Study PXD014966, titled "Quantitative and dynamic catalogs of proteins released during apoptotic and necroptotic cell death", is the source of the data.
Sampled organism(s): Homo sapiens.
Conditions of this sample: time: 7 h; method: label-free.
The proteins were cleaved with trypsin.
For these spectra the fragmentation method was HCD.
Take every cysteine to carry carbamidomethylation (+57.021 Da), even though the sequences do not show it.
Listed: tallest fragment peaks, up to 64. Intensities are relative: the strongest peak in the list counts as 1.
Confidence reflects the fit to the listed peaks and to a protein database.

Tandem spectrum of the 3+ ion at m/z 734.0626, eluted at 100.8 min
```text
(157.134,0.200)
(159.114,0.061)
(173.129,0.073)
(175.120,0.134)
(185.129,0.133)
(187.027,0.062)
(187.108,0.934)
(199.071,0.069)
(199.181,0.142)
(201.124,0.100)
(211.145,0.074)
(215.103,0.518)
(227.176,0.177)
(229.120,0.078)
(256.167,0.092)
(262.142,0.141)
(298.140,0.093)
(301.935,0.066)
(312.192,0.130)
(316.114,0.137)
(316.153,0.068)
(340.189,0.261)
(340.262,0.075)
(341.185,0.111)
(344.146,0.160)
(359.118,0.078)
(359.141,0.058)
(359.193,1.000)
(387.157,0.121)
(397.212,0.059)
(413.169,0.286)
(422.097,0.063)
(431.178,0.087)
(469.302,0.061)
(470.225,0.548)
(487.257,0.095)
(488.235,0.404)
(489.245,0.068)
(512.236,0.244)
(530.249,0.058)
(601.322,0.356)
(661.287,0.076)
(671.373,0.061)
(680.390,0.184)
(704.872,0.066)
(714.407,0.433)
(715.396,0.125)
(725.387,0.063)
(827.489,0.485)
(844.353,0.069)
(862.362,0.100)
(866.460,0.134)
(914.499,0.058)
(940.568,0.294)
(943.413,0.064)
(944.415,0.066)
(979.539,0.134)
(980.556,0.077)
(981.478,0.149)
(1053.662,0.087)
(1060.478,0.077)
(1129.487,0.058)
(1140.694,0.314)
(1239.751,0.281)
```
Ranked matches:
#1 DVESVMNSVVSLLLILEPDK [almost certain, 99%]
Modified residues: none
Elemental formula: C97H166N22O33S
Intensity explained: 73%
Bonds covered: 16 of 19
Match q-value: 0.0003
Protein's organism: Homo sapiens
Neutral mass: 2199.166 Da
Annotation: 359.193 y3+ | 187.108 a2+ | 470.225 y4-H2O+ | 215.103 b2+ | 827.489 y7+ | 714.407 y6+ | 488.235 y4+ | 601.322 y5+ | 1140.694 y10+ | 940.568 y8+ | 413.169 b4-H2O+ | 1239.751 y11+ | 340.189 LEP internal | 512.236 b5-H2O+ | 227.176 LL internal | 344.146 b3+ | 199.181 LL-CO internal | 262.142 y2+ | 341.185 y3-H2O+ | 201.124 SL internal | 862.362 b8+ | 1053.662 y9+ | 431.178 b4+ | 229.120 VE internal | 661.287 b6+ | 340.262 LLL internal | 173.129 SL-CO internal | 844.353 b8-H2O+ | 316.153 a3+ | 944.415 b9-NH3+ | 943.413 b9-H2O+ | 469.302 LILE internal | 530.249 b5+